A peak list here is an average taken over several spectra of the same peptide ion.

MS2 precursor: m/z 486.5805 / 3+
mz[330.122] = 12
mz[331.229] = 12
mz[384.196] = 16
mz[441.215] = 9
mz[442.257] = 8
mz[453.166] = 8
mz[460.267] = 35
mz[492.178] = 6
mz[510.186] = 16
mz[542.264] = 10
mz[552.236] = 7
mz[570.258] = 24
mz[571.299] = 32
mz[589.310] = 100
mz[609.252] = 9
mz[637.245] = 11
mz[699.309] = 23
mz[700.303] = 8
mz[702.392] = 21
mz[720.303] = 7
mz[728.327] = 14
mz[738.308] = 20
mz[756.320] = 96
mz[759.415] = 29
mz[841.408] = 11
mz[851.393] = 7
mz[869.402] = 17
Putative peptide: FVHGEEGLEEALK (99%)
PTMs: none; Chemical formula: C65H100N16O22; Calculated mass: 1456.7198 Da; Order taken from the database: F1-H3, A11-K13
Identified fragments:
m/z 330.122: internal-EEA
m/z 331.229: y3
m/z 384.196: b3
m/z 441.215: b4
m/z 442.257: y4-18
m/z 453.166: internal-HGEE
m/z 460.267: y4
m/z 542.264: a5
m/z 570.258: b5
m/z 571.299: y5-18
m/z 589.310: y5
m/z 702.392: y6
m/z 728.327: a7
m/z 738.308: b7-18
m/z 756.320: b7
m/z 759.415: y7
m/z 841.408: a8
m/z 851.393: b8-18
m/z 869.402: b8

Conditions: Sample: Zea mays. MS/MS fragmentation: CID.